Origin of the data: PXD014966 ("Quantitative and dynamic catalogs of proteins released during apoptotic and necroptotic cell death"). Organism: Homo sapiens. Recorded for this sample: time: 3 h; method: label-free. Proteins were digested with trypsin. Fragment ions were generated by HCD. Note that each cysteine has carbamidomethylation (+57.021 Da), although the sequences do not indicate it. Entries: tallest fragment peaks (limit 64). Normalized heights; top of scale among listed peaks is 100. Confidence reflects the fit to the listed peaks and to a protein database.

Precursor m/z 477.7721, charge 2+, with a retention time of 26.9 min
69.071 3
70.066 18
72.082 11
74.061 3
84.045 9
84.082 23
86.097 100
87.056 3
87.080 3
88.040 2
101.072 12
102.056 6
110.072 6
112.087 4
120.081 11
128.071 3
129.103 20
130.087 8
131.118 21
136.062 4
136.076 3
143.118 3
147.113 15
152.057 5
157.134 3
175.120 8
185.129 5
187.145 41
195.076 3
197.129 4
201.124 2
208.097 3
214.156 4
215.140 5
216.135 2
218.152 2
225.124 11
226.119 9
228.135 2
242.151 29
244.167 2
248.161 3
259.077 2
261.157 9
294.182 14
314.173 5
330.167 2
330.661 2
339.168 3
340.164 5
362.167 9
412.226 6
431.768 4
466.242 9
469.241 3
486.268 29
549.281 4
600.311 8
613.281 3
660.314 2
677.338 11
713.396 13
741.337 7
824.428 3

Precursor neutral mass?
953.530 Da [(m/z − 1.00728) × 2].

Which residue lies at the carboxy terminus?
That is lysine (K).

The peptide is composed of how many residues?
It contains 8 residues.

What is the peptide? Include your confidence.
{"IQINPQNK": "99%"}

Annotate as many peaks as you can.
70.066: imm P, 84.045: imm Q-NH3, 84.082: imm K-NH3, 86.097: imm L/I, 87.056: imm N, 101.072: imm Q, 129.103: y1-H2O, 130.087: y1-NH3, 147.113: y1, 214.156: a2, 225.124: b2-NH3, 226.119: int(PQ), 228.135: int(IN), 242.151: b2, 261.157: y2, 340.164: int(NPQ), 469.241: y4-NH3, 486.268: y4, 600.311: y5, 713.396: y6, 824.428: y7-NH3

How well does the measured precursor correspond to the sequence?
Against the calculated m/z of 477.7720, the error is +0.2 ppm.